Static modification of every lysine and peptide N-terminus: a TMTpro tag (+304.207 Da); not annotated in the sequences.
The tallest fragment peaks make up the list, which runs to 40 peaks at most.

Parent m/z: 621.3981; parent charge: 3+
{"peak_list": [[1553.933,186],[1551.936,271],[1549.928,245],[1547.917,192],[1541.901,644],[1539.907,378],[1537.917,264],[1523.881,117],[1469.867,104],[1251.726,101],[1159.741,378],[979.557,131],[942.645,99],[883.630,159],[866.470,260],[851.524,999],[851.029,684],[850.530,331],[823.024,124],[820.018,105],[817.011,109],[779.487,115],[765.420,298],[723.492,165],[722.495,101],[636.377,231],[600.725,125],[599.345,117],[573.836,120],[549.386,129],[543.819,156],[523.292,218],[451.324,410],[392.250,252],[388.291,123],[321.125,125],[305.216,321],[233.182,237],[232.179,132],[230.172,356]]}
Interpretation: SMLETIKK
Confidence in the match: almost certain, 99%
Competing matches: none close
PTMs: only the fixed ones
Calculated mass: 1861.1528 Da
Precursor mass error: +10.5 ppm
Share of listed intensity explained: 25%
Cleavages seen: 7 of 7
From protein: Glutamate receptor ionotropic, delta-2 (Grid2, Q61625)
Residues: 368-375
Taxon: Mus musculus
Measured neutral mass: 1861.172 Da
Order taken from the database: none
Identified fragments: 451.324 is y1; 883.630 is y2; 549.386 is y4(2+); 392.250 is b1; 523.292 is b2; 636.377 is b3; 765.420 is b4; 866.470 is b5; 979.557 is b6; 305.216 is intact tag

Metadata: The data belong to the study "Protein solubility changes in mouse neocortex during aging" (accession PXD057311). Organism: Mus musculus. The sample: run type: fraction series; material: neocortex; fraction: basic pH fraction 30. The digesting enzyme was trypsin. Setup: Orbitrap Exploris 480, HCD.